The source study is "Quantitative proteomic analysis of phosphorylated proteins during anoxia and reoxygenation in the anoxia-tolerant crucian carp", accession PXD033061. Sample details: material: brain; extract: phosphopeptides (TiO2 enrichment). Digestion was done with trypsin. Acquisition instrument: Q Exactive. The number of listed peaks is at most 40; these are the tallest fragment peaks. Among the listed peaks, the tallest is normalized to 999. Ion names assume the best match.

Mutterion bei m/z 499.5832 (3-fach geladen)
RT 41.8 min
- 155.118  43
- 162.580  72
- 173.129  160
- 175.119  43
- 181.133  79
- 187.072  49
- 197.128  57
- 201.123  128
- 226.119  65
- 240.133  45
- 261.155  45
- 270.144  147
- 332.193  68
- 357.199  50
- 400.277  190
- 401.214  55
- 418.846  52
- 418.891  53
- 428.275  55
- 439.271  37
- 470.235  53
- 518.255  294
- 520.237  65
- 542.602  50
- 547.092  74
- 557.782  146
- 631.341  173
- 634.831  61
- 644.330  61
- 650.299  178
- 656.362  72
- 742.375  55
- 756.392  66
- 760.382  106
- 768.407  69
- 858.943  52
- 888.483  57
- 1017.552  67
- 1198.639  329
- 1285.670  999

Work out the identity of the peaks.
261.155 [y2 +NK]; 332.193 [y3 +A]; 518.255 [y5 +GE]; 631.341 [y6 +I]; 760.382 [y7 +E]; 888.483 [y8 +K]; 201.123 [b2 +LS]; 742.375 [y7-H2O]; 1198.639 [y11-H3PO4]; 1285.670 [y12-H3PO4]; 173.129 [a2]; 187.072 [GE internal]

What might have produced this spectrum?
LSLS[+79.9663]QKEIGEANK
Match confidence: 95%
Competing matches: none